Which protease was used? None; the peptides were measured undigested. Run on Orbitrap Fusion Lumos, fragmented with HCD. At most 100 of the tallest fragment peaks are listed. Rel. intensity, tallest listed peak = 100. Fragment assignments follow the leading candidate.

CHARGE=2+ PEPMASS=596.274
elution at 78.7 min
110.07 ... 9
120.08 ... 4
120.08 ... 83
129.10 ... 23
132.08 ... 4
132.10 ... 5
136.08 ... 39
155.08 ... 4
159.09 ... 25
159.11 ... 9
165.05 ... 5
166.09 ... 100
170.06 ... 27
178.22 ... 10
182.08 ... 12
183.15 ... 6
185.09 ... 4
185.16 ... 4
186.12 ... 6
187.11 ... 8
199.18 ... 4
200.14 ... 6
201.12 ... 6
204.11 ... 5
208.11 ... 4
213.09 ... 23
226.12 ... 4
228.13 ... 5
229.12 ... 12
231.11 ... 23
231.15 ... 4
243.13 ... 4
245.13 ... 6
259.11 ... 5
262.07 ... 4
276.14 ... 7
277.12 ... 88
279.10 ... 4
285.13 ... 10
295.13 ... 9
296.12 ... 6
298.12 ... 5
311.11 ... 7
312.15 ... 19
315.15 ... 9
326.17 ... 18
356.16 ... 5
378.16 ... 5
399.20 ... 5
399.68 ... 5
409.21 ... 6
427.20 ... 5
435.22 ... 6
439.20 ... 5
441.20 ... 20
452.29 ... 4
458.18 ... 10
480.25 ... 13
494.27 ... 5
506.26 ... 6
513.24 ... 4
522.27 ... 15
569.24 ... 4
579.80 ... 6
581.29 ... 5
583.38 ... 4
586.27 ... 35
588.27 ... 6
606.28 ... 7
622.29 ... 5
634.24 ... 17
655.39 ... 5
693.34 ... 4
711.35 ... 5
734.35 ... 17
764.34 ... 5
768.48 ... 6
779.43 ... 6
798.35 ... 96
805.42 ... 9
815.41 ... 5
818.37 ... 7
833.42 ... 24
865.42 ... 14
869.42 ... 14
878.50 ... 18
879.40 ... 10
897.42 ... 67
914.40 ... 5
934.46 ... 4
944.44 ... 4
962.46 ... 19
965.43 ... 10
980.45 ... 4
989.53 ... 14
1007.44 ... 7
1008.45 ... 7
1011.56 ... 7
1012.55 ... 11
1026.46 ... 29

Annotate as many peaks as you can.
Imm-F (120.08), Imm-Y (136.08), y1 (166.09), int. PD-28 (185.09), int. VE-28 (201.12), int. PD (213.09), int. VE (229.12), int. FP (245.13), b2-17 (259.11), b2 (276.14), y2-18 (277.12), y2 (295.13), int. M[+15.9949]Y (311.11), int. PDV (312.15), b6^2 (399.68), b3 (439.20), int. PDVE (441.20), int. M[+15.9949]YF (458.18), b4-64 (522.27), b4-17 (569.24), b4 (586.27), y5-18 (588.27), y5 (606.28), b6-64 (734.35), b6 (798.35), b7-64 (833.42), a7 (869.42), b7 (897.42), b8-64 (962.46), b8-18 (1008.45), b8 (1026.46)

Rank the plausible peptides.
KM[+15.9949]YFPDVEF, secure

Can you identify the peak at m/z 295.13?
The ion at m/z 295.13 is y2, corresponding to the last 2 residues (EF), charge 1+.